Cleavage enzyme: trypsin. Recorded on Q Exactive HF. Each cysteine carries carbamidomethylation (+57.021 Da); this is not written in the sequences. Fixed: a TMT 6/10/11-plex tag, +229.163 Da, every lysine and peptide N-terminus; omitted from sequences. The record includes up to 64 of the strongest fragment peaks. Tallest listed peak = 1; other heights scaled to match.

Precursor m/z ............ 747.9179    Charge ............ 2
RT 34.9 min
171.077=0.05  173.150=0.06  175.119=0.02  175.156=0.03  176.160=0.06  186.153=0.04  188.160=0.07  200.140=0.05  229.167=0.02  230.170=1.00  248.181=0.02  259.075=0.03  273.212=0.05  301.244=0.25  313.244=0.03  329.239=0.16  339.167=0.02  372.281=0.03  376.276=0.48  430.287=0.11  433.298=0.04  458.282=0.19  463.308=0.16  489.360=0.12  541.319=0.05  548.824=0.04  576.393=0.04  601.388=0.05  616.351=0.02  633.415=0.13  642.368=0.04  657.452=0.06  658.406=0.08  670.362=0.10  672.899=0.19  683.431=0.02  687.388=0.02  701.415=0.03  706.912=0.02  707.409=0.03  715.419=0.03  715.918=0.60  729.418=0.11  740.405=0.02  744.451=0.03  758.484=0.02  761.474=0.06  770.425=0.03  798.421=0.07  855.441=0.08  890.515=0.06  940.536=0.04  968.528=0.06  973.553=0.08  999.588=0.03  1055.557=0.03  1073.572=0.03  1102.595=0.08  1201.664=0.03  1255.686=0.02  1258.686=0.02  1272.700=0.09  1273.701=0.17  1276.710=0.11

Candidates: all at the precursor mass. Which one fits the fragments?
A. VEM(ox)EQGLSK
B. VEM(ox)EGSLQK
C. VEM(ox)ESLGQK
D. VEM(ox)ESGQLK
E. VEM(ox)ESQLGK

Select A (VEM(ox)EQGLSK).

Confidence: 0.99
Fragment ions: 230.170 [intact tag] | 715.918 [precursor-CH4SO++] | 376.276 [y1] | 301.244 [a1] | 458.282 [b2] | 463.308 [y2] | 329.239 [b1] | 633.415 [y4] | 430.287 [a2] | 670.362 [b4-CH4SO] | 855.441 [b6-CH4SO] | 973.553 [y7-CH4SO] | 1102.595 [y8-CH4SO] | 798.421 [b5-CH4SO] | 761.474 [y5] | 968.528 [b7-CH4SO] | 890.515 [y6] | 541.319 [b3-CH4SO] | 576.393 [y3] | 744.451 [y5-NH3] | 1055.557 [b8-CH4SO]